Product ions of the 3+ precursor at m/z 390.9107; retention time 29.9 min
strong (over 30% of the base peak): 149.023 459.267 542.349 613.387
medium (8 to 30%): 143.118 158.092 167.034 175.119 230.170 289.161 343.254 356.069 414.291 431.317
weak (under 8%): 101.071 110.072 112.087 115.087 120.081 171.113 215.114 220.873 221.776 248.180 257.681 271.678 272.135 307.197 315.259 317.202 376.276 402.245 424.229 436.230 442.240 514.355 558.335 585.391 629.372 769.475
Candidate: (+229.16)-IAQAVGLGGR
Confidence in the match: 0.99
PTMs: a TMT 6/10/11-plex tag on the N-terminus; Molecular formula: C48[13C]4H92N15[15N]O14; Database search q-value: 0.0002; From protein: Pyruvate:ferredoxin oxidoreductase (nifJ, A0ABX6NC80); Position in protein: 546-555; Protein's organism: Oceanidesulfovibrio marinus; Measured neutral mass: 1169.710 Da; Order not shown by the fragments: none
Peak assignments:
- imm Q, 101.071
- imm R-NH3, 112.087
- AV-CO internal, 143.118
- y1-NH3, 158.092
- AV internal, 171.113
- y1, 175.119
- y2-NH3, 215.114
- whole tag, 230.170
- y3-NH3, 272.135
- y3, 289.161
- a1, 315.259
- b1, 343.254
- y4, 402.245
- b2, 414.291
- y5-NH3, 442.240
- y5, 459.267
- a3, 514.355
- b3, 542.349
- y6, 558.335
- a4, 585.391
- b4, 613.387
- y7, 629.372
- b6, 769.475

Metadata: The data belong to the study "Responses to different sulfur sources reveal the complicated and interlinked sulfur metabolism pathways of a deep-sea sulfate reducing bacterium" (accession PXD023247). The specimen is from Oceanidesulfovibrio marinus. Sample details: run type: fraction series; strain: CS1; material: cells. Digestion: trypsin. Run on Q Exactive Plus, fragmented with HCD.